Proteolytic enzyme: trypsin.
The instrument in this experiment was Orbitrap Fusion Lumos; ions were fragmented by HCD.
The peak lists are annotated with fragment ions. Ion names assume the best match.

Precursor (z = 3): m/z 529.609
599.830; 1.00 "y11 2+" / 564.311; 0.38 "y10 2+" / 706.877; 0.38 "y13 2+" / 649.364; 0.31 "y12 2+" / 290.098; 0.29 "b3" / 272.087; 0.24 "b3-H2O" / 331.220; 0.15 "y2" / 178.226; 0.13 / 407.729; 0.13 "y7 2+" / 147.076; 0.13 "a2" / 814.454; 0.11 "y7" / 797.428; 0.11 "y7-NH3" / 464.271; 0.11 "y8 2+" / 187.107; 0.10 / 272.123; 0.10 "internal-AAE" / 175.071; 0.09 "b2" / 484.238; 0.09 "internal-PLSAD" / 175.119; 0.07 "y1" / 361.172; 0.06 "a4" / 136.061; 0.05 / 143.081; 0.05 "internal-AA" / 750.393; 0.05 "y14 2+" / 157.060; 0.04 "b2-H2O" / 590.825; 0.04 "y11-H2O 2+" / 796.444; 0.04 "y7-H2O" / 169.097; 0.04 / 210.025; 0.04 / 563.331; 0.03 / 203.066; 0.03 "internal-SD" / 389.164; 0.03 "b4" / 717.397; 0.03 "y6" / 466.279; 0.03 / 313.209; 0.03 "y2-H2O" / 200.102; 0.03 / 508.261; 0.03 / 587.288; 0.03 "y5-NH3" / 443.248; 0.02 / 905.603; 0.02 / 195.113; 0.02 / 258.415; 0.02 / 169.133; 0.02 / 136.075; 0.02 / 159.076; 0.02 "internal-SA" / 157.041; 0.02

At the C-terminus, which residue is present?
R (arginine).

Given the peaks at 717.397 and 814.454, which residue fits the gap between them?
The match is proline (P): gap 97.057, residue mass 97.053.

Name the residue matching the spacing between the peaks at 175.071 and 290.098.
The distance between the peaks is 115.027, which fits the residue mass of aspartate (D), 115.027.

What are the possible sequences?
#1 SSDVAAEIPLSADRR	0.99

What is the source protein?
Cartilage matrix protein (A0A8W8N6E5, Magallana gigas), residues 194 to 208; it is shared, with other genes numbering 1.

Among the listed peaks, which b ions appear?
b2, b3 and b4.

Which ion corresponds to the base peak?
That peak, m/z 599.830, is y11 2+: the last 11 residues (AAEIPLSADRR), charge 2+.

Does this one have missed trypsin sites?
Count: 1. Location: after R14.